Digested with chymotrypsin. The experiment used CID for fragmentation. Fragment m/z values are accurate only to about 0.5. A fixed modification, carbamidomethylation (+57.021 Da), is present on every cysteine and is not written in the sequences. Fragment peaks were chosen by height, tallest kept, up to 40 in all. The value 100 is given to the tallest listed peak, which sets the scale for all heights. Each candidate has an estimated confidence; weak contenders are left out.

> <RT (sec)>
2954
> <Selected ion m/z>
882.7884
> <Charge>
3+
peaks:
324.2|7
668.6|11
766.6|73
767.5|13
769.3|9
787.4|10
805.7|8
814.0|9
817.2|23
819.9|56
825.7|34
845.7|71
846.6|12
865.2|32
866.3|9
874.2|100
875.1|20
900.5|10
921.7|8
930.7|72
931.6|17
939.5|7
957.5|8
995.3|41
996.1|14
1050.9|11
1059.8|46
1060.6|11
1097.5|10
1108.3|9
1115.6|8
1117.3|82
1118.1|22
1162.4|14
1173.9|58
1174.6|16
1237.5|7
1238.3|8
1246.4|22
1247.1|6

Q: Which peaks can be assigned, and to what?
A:
- y3, 324.2
- y8, 865.2
- y12^2+, 668.6
- y15^2+, 817.2
- y16^2+, 845.7
- y17^2+, 874.2
- y18^2+, 930.7
- y19^2+, 995.3
- y20^2+, 1059.8
- y21^2+, 1117.3
- y22^2+, 1173.9
- y23^3+, 825.7
- b7, 787.4
- b8, 900.5
- b9, 957.5
- b11, 1115.6
- b22^2+, 1162.4
- b24^2+, 1246.4
- y18-H2O^2+, 921.7
- y21-H2O^2+, 1108.3
- b9-H2O, 939.5
- y14^2+ or y7, 766.6
- b21^2+ or b11-H2O, 1097.5
- y8 iso1, 866.3

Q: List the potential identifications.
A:
1. TAQLDEELGGTPVQSRVVQGKEPAH [secure, 99%]